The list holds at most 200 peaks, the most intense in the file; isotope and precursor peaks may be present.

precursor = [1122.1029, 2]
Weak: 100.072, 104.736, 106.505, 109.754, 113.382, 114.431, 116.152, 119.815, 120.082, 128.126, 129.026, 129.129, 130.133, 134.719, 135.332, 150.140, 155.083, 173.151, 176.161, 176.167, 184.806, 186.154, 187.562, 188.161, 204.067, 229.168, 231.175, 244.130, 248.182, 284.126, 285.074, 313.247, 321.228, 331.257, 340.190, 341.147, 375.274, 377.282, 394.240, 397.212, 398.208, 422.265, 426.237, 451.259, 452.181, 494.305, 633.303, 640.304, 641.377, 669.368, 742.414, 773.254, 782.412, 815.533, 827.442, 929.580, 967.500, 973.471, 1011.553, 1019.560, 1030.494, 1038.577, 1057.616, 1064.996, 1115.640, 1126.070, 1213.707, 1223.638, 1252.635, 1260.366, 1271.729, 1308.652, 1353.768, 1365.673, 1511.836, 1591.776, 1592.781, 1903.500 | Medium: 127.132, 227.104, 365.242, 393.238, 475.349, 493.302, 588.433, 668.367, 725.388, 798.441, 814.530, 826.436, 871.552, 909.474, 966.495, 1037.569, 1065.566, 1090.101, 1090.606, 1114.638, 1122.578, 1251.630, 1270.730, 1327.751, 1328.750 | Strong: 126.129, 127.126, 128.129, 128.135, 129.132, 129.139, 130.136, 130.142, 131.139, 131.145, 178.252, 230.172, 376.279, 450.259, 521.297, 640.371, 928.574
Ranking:
1) [+229.1629]-YGAFGTM[+15.9949]GVGEGGPELVK[+229.1629] (prob. 0.99)
PTMs: a TMT 6/10/11-plex tag on the N-terminus, oxidation on M7 and a TMT 6/10/11-plex tag on K18; Molecular formula: C95[13C]8H161N21[15N]2O30S; Explained intensity: 84%; Bond coverage: 16 of 17; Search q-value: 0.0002; Protein: Aconitate hydratase domain protein (Dhaf_1133, B8FZW9); Protein positions: 172-189; Protein's organism: Desulfitobacterium hafniense; Order not shown by the fragments: P14-E15
Fragment matches:
| m/z | ion |
|---|---|
| 120.082 | immonium F |
| 126.129 | tag reporter |
| 127.126 | tag reporter |
| 127.132 | tag reporter |
| 128.126 | tag reporter |
| 128.129 | tag reporter |
| 128.135 | tag reporter |
| 129.129 | tag reporter |
| 129.132 | tag reporter |
| 129.139 | tag reporter |
| 130.133 | tag reporter |
| 130.136 | tag reporter |
| 130.142 | tag reporter |
| 131.139 | tag reporter |
| 131.145 | tag reporter |
| 155.083 | int(GP) |
| 227.104 | int(PE) |
| 230.172 | whole tag |
| 231.175 | whole tag iso1 |
| 284.126 | int(GPE) |
| 340.190 | int(PEL) |
| 341.147 | int(EGGP) |
| 365.242 | a1 |
| 376.279 | y1 |
| 377.282 | y1 iso1 |
| 393.238 | b1 |
| 394.240 | b1 iso1 |
| 397.212 | int(GPEL) |
| 422.265 | a2 |
| 450.259 | b2 |
| 451.259 | b2 iso1 |
| 475.349 | y2 |
| 493.302 | a3 |
| 494.305 | a3 iso1 |
| 521.297 | b3 |
| 588.433 | y3 |
| 640.371 | a4 |
| 641.377 | a4 iso1 |
| 668.367 | b4 |
| 669.368 | b4 iso1 |
| 725.388 | b5 |
| 798.441 | a6 |
| 814.530 | y5 |
| 815.533 | y5 iso1 |
| 826.436 | b6 |
| 827.442 | b6 iso1 |
| 871.552 | y6 |
| 909.474 | b7-CH4SO |
| 928.574 | y7 |
| 929.580 | y7 iso1 |
| 966.495 | b8-CH4SO |
| 967.500 | b8-CH4SO iso1 |
| 973.471 | b7 |
| 1030.494 | b8 |
| 1057.616 | y8 |
| 1065.566 | b9-CH4SO |
| 1090.101 | precursor-CH4SO^2 |
| 1090.606 | precursor-CH4SO^2 iso1 |
| 1114.638 | y9 |
| 1115.640 | y9 iso1 |
| 1213.707 | y10 |
| 1251.630 | b11-CH4SO |
| 1252.635 | b11-CH4SO iso1 |
| 1270.730 | y11 |
| 1271.729 | y11 iso1 |
| 1308.652 | b12-CH4SO |
| 1353.768 | y12-CH4SO |
| 1365.673 | b13-CH4SO |
| 1511.836 | y14-CH4SO |
| 1591.776 | b15-CH4SO |
| 1592.781 | b15-CH4SO iso1 |

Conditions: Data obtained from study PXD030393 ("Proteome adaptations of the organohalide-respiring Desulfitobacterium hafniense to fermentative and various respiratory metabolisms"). The sample is from Desulfitobacterium hafniense DCB-2. The sample: strain: DCB-2; material: cells; extract: OFF-Gel peptide fraction; fraction: 02. Proteins were cut into peptides with trypsin. Mass spectrometer Orbitrap Fusion Lumos, fragmentation HCD.